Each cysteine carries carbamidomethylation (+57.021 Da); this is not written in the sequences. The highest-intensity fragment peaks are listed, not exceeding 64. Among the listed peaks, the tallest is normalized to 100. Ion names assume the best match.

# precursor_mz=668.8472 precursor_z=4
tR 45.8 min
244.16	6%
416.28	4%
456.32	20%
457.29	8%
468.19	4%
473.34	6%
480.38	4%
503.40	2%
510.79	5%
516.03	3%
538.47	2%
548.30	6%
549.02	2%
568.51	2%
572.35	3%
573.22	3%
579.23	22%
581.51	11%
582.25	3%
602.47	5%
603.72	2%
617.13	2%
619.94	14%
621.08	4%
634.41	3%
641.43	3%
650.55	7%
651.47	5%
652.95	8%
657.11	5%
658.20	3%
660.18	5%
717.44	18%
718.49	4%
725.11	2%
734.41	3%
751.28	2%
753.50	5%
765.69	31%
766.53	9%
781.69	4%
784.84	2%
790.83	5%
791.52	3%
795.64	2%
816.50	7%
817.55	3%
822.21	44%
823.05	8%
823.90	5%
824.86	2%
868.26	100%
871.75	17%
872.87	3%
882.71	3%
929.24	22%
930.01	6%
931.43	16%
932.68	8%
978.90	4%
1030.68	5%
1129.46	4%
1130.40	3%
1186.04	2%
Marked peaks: no ion series assigned
What it could be: unidentified

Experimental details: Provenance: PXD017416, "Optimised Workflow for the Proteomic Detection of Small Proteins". Species of origin: Bacillus subtilis subsp. subtilis str. 168. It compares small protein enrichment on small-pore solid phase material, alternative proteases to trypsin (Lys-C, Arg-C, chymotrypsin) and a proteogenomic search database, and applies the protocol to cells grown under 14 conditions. Protease used: trypsin. MS/MS fragmentation: CID. The fragment scans are low resolution (about ±0.5 m/z).